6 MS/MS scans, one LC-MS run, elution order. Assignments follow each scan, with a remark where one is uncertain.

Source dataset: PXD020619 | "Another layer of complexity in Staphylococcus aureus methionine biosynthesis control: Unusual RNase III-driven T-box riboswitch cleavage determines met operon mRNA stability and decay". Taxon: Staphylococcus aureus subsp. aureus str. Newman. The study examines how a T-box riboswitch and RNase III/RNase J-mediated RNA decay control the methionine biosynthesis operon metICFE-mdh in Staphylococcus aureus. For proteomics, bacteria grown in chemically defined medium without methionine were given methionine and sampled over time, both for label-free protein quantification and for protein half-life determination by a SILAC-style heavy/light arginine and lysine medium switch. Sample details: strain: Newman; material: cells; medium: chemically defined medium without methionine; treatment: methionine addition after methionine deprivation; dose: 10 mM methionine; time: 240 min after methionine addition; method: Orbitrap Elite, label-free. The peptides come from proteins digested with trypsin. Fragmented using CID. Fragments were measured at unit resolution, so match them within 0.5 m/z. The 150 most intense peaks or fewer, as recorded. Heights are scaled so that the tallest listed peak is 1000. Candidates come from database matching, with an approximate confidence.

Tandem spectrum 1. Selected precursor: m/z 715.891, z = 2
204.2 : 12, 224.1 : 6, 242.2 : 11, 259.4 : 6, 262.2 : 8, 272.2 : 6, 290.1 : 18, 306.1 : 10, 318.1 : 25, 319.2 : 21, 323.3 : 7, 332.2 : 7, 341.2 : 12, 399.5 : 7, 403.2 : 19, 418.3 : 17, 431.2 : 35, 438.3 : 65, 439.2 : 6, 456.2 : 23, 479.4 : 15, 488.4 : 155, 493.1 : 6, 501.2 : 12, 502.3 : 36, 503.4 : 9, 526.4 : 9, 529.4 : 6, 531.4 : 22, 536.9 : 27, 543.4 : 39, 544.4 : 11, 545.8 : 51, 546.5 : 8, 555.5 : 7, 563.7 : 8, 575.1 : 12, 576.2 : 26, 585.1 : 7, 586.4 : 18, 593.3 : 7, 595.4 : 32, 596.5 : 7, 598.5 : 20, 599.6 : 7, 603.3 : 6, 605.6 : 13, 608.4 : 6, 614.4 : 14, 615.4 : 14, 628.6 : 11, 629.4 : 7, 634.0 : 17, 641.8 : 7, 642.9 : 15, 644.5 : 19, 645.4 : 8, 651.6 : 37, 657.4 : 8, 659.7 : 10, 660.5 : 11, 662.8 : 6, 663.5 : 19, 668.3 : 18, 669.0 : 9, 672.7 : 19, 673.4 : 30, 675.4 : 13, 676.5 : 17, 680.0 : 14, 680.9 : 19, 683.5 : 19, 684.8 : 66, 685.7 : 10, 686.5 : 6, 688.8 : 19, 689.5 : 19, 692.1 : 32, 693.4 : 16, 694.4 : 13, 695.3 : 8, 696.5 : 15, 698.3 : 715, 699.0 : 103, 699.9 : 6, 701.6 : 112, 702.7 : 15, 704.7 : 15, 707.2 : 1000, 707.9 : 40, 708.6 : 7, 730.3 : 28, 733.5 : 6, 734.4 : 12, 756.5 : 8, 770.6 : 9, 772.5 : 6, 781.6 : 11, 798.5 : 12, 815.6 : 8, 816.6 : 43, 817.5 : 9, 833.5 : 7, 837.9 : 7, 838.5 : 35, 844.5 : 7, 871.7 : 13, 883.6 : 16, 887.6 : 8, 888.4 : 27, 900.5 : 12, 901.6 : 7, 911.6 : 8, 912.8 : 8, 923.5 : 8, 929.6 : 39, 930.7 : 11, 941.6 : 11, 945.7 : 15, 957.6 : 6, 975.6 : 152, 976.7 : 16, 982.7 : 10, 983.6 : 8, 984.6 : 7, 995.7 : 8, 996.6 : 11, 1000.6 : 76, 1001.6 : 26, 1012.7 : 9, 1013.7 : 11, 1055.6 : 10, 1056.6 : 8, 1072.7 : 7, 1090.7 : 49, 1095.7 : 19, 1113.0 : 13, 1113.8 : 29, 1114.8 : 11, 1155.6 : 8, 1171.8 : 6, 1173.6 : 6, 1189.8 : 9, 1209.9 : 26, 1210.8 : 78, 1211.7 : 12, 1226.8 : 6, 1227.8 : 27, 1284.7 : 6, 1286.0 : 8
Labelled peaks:
* 707.2 = p-H2O++
* 488.4 = y9++
* 975.6 = y9
* 1210.8 = b11-NH3
* 438.3 = b4-H2O
* 545.8 = y10++
* 1090.7 = y10
* 838.5 = y8
* 595.4 = y11++
* 1227.8 = b11
* 576.2 = b5-NH3
* 456.2 = b4
* 531.4 = y5
* 976.7 = y9 M+1
* 1211.7 = b11-NH3 M+1
* 439.2 = b4-H2O M+1
Peptide: QLVN(deam)HGHILVDGK, confident, 99%
Cleavages seen: 6 of 12
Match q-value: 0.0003
Organism: Staphylococcus aureus
Stretches of unproven order: Q1-L2, G6-I8, L9-D11, G12-K13

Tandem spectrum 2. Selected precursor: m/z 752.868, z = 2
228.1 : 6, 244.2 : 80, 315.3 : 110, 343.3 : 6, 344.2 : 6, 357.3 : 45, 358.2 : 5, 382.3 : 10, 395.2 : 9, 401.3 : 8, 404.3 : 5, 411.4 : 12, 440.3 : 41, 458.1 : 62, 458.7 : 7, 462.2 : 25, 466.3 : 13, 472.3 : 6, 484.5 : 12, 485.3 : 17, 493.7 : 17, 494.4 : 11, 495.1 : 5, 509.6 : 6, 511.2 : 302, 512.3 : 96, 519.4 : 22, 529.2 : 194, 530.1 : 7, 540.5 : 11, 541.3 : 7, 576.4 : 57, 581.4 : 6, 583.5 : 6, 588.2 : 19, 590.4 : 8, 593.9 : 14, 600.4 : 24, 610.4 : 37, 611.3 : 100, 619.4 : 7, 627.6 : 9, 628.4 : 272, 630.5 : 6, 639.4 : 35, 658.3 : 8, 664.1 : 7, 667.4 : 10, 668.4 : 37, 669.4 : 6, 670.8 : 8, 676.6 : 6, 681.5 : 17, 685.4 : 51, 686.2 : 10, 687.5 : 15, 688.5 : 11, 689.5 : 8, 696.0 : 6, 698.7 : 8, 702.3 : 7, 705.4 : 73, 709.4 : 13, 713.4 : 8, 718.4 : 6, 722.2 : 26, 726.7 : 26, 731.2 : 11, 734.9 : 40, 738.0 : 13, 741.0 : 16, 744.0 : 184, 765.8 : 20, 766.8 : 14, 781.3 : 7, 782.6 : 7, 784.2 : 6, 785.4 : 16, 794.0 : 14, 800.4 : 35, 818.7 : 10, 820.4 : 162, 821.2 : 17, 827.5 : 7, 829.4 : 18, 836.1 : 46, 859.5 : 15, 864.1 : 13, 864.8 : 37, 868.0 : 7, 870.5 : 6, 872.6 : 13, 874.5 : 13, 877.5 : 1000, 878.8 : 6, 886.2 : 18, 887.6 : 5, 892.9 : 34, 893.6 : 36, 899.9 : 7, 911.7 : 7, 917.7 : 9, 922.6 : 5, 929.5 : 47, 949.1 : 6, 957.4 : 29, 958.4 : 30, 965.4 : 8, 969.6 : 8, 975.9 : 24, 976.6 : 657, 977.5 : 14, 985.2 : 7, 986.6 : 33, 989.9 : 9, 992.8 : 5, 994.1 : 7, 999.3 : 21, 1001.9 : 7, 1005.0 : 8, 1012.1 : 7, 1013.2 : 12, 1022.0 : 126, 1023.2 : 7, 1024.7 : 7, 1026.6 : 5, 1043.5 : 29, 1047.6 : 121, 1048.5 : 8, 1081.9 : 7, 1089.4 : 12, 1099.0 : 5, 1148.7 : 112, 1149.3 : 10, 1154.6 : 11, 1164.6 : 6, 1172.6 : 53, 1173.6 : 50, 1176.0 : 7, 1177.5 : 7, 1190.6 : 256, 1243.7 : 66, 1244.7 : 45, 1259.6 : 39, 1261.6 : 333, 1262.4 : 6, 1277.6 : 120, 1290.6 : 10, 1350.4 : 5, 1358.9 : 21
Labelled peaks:
* 877.5 = y9
* 976.6 = y10
* 1261.6 = b13
* 511.2 = b5-H2O
* 628.4 = b6
* 1190.6 = b12
* 529.2 = b5
* 744.0 = p-H2O++
* 820.4 = y8
* 1047.6 = y11
* 1277.6 = y13
* 1148.7 = y12
* 315.3 = y3
* 611.3 = b6-NH3
* 512.3 = b5-H2O M+1
* 244.2 = y2
* 705.4 = y7
* 1243.7 = b13-H2O
* 576.4 = y6
* 1172.6 = b12-H2O
* 685.4 = b7
* 929.5 = b9
* 357.3 = b3
* 1244.7 = b13-H2O M+1
* 440.3 = b4-H2O
* 1259.6 = y13-H2O
* 610.4 = b6-H2O
* 668.4 = b7-NH3
* 639.4 = y13++
* 800.4 = b8
* 986.6 = b10
* 1043.5 = b11
* 462.2 = y4
* 600.4 = a6
* 519.4 = y5
* 977.5 = y10 M+1
* 1048.5 = y11 M+1
* 530.1 = b5 M+1
* 669.4 = b7-NH3 M+1
* 358.2 = b3 M+1
Peptide: (cam)-GLETAVGDEGGFAPK, leaning, 70%

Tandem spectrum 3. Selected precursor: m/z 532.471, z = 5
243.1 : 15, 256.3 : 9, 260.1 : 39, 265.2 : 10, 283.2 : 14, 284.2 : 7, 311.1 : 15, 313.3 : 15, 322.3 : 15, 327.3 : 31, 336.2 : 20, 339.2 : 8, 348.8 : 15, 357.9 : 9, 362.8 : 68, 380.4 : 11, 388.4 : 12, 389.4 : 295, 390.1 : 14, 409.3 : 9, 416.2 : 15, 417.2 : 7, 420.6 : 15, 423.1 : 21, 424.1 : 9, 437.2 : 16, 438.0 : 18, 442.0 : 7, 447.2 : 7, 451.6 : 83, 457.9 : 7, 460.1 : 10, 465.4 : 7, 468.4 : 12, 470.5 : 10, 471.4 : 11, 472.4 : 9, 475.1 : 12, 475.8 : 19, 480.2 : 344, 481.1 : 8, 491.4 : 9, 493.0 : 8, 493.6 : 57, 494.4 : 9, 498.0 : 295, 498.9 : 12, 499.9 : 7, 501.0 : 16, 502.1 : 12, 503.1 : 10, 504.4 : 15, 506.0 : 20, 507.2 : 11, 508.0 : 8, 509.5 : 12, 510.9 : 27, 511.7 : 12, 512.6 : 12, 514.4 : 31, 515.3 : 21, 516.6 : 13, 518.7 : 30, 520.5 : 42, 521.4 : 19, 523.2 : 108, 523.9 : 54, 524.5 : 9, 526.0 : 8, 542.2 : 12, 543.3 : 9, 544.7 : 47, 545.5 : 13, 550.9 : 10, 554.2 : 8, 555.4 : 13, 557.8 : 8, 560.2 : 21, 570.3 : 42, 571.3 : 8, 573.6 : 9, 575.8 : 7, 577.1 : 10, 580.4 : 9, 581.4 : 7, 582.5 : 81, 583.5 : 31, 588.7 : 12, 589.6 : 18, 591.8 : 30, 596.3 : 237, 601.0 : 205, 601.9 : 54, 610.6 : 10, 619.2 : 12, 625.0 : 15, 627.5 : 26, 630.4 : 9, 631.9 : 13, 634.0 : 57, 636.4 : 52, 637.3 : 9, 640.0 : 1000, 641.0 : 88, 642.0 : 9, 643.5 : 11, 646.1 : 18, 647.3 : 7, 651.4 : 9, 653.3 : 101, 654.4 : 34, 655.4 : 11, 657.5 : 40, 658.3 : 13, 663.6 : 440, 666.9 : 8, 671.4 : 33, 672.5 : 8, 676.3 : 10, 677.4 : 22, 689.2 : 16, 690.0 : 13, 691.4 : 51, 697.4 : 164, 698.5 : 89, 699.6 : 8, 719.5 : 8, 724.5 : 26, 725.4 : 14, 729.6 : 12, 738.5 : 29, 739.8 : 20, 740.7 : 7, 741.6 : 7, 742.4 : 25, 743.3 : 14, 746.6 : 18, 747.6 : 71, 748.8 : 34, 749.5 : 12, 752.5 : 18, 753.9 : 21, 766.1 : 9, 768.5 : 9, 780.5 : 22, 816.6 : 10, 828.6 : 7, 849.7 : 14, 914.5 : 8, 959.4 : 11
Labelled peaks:
* 640.0 = y16+++
* 663.6 = y17+++
* 697.4 = y11++ or y18+++
* 653.3 = b5-H2O
* 582.5 = y14+++
* 570.3 = b4
* 260.1 = b2
* 654.4 = b5-H2O M+1
* 671.4 = b5
* 423.1 = b3
* 571.3 = b4 M+1
* 672.5 = b5 M+1
Peptide: VC(cam)YFTAN(deam)GITHIDYKDTELLKR, fairly confident, 85%
Cleavages seen: 6 of 21
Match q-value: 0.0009
Organism: Staphylococcus aureus
Stretches of unproven order: V1-C2, N7-G8, I9-R22

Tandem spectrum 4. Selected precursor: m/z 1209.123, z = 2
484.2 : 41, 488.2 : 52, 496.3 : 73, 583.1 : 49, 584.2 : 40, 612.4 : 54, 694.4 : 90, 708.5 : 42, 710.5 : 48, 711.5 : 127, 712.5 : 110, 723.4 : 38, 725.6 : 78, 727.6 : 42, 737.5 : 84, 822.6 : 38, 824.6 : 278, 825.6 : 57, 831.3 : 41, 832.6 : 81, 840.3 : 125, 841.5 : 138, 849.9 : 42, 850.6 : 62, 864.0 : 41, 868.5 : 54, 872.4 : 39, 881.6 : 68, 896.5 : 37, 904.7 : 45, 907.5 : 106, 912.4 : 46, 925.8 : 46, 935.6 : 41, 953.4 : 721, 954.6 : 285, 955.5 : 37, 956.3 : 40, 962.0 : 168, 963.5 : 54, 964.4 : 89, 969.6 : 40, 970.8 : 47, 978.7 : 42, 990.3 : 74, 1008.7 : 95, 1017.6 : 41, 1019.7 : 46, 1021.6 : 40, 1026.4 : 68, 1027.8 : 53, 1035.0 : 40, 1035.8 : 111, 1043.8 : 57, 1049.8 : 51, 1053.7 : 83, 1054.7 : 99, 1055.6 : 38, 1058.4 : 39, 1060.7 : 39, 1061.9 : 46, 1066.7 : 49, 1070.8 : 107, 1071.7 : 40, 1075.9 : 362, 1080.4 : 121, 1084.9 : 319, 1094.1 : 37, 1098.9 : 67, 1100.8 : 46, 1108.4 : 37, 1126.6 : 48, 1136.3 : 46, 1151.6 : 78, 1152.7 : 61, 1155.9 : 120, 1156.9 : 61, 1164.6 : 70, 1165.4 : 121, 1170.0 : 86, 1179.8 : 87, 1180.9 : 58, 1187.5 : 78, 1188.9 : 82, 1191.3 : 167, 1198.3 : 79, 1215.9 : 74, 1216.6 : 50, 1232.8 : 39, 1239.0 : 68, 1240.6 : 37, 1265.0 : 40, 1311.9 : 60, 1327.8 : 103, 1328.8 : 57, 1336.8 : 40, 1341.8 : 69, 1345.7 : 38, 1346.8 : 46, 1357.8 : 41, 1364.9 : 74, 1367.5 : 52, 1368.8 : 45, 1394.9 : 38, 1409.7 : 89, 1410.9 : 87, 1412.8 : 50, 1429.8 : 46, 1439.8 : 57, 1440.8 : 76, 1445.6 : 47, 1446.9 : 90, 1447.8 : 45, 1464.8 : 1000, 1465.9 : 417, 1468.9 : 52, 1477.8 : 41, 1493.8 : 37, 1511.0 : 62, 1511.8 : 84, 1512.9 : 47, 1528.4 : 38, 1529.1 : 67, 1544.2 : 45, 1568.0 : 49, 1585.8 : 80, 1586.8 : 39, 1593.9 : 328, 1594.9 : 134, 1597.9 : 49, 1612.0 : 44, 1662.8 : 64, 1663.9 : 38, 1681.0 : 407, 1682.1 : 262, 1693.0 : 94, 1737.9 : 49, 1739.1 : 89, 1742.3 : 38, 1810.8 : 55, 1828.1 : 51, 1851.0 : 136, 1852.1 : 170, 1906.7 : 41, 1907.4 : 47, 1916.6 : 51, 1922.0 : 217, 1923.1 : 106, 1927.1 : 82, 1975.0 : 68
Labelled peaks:
* 1464.8 = y15
* 953.4 = b9
* 1465.9 = y15 M+1
* 1681.0 = b17
* 1075.9 = b22-H2O++
* 1593.9 = y16
* 1084.9 = b22++
* 954.6 = b9 M+1
* 824.6 = b8
* 1682.1 = b17 M+1
* 1922.0 = b20
* 1852.1 = b19 M+1
* 1851.0 = b19
* 1594.9 = y16 M+1
* 1923.1 = b20 M+1
* 907.5 = y9
* 1008.7 = y10
* 1693.0 = y17
* 1446.9 = y15-H2O
* 1409.7 = b14
* 1410.9 = b14 M+1
* 1179.8 = y12
* 737.5 = y7
* 832.6 = y8-H2O
* 725.6 = b7
* 1151.6 = b11
* 496.3 = y4
* 850.6 = y8
* 1511.0 = b15
* 1180.9 = y12 M+1
* 825.6 = b8 M+1
* 612.4 = b6
* 1737.9 = b18
* 708.5 = b7-NH3
* 935.6 = b9-H2O
* 1493.8 = b15-NH3
Peptide: IKPGDTIVEPTSGNTGIGLAFVC(cam)A, confident, 99%
Cleavages seen: 14 of 23
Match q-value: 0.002
Organism: Staphylococcus aureus
Peptide ends: one end was not made by the enzyme
Stretches of unproven order: I1-T6, P10-T11, G13-N14, F21-V22, C23-A24

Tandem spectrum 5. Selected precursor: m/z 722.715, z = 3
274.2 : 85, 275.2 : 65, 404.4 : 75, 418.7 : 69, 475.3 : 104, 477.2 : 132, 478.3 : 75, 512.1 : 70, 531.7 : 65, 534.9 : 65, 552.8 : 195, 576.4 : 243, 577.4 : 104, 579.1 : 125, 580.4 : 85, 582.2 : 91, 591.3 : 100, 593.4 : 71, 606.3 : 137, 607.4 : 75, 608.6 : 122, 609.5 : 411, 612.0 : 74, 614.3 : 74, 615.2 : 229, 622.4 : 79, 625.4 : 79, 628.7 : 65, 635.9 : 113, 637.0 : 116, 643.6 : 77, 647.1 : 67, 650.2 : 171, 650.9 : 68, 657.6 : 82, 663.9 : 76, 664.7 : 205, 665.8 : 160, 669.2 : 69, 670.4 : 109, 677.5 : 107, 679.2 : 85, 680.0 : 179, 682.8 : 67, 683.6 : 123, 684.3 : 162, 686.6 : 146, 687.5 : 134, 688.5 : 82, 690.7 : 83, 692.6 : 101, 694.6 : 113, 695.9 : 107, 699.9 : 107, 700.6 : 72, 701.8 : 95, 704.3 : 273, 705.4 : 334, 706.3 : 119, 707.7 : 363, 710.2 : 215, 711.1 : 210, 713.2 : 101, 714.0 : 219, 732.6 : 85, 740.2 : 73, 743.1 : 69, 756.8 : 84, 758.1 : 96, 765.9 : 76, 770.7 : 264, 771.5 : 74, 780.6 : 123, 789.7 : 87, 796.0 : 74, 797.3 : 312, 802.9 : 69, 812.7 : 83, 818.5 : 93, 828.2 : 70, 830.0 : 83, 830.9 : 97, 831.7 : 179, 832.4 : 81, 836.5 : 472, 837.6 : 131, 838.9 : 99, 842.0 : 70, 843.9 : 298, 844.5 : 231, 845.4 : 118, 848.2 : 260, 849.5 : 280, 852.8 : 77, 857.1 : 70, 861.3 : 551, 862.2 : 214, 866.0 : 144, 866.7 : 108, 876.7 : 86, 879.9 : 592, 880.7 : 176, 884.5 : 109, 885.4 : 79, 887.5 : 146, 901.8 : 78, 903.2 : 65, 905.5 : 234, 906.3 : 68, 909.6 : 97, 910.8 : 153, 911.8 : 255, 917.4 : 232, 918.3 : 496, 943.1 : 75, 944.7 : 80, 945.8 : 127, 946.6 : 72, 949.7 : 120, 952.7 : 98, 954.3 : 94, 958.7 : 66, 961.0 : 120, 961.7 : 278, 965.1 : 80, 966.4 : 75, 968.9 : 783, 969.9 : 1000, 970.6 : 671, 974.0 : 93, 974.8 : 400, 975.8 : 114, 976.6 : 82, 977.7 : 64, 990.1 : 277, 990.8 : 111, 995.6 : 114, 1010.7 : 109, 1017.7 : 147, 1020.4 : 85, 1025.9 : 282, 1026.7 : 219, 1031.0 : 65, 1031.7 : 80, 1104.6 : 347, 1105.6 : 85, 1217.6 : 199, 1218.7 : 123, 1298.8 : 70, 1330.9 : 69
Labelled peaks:
* 969.9 = y16++
* 836.5 = y7
* 609.5 = b10++
* 1104.6 = b9
* 705.4 = y6-H2O
* 848.2 = y14++
* 576.4 = y5
* 905.5 = y15++
* 1217.6 = b10
* 552.8 = b9++
* 837.6 = y7 M+1
* 1218.7 = b10 M+1
* 949.7 = y8
* 706.3 = y6-H2O M+1
* 1010.7 = b17++ or y17-H2O++
* 577.4 = y5 M+1
* 818.5 = y7-H2O
* 1105.6 = b9 M+1
* 404.4 = y3
* 796.0 = b13++
* 1330.9 = b11
Peptide: (cam)-AVEDFKDLEIILFGDEKK, tentative, 60%

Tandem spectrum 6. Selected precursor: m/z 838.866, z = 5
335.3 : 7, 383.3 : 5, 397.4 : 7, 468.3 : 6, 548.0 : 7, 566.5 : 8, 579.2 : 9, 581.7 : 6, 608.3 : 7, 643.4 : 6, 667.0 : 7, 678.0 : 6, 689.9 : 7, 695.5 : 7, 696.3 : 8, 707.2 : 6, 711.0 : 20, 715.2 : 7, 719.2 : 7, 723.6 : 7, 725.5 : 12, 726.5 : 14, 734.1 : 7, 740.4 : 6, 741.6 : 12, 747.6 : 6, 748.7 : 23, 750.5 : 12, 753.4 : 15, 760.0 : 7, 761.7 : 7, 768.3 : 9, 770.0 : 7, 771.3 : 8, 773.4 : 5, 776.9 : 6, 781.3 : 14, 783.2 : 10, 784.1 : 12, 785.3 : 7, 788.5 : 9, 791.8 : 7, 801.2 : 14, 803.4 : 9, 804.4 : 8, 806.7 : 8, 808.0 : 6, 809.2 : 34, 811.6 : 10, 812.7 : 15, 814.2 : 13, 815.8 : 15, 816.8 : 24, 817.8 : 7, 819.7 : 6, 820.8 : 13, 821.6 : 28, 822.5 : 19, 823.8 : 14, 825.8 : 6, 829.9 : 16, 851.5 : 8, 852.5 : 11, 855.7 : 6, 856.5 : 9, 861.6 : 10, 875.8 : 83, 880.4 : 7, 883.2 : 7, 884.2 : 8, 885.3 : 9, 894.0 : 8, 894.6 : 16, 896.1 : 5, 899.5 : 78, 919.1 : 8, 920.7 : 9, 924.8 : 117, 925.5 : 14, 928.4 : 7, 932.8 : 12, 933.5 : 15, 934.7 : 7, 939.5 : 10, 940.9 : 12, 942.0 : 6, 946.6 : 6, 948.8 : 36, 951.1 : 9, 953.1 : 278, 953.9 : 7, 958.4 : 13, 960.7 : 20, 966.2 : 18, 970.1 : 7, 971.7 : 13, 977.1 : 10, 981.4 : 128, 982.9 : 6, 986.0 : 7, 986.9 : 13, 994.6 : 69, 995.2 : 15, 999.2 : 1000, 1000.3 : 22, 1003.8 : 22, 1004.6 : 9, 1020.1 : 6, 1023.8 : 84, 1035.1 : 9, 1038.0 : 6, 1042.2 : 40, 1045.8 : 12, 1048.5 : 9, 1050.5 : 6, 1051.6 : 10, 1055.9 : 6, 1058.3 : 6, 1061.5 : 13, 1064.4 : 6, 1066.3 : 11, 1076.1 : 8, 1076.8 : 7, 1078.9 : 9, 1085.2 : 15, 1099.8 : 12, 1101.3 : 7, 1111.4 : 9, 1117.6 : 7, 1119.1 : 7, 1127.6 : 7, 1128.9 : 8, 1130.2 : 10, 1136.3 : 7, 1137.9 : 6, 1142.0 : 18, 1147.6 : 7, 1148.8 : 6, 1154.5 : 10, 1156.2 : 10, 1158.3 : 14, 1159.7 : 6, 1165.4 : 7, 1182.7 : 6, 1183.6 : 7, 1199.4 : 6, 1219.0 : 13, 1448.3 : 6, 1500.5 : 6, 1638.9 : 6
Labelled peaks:
* 875.8 = y23+++
* 899.5 = y24+++
* 994.6 = b29+++
* 809.2 = y21+++
* 1003.8 = y27+++
* 711.0 = y12++
Peptide: VVAILTGNGLKDPDTAISLLDNPIKPLPNDKDSIIDYIK isolated at M+1, doubtful, 35%; alternatively VVAILTGN(deam)GLKDPDTAISLLDNPIKPLPNDKDSIIDYIK, doubtful, 25%